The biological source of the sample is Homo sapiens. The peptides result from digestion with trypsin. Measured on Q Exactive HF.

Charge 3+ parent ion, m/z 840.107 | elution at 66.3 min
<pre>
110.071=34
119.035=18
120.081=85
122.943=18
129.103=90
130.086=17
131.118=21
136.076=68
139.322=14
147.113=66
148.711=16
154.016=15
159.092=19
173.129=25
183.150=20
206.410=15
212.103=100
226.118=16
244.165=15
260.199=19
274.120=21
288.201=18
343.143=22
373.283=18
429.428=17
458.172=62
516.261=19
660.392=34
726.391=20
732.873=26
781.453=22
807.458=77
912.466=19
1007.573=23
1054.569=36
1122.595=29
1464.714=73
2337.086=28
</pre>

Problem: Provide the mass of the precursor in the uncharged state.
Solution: 2517.299 Da [(m/z − 1.00728) × 3].

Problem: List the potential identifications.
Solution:
- LC(cam)NKPIQSLPNMDSIFSEALLK (almost certain, 99%)

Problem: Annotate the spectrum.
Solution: 120.081 = imm F, 129.103 = y1-H2O, 130.086 = y1-NH3, 147.113 = y1, 212.103 = int PN, 260.199 = y2, 274.120 = b2, 343.143 = int PNM, 373.283 = y3, 458.172 = int PNMD, 516.261 = b4, 660.392 = y6, 726.391 = b6, 732.873 = y13++, 807.458 = y7, 1007.573 = y9, 1054.569 = b9, 1122.595 = y10, 1464.714 = y13

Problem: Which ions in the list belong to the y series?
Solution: y1, y2, y3, y6, y7, y9, y10 and y13.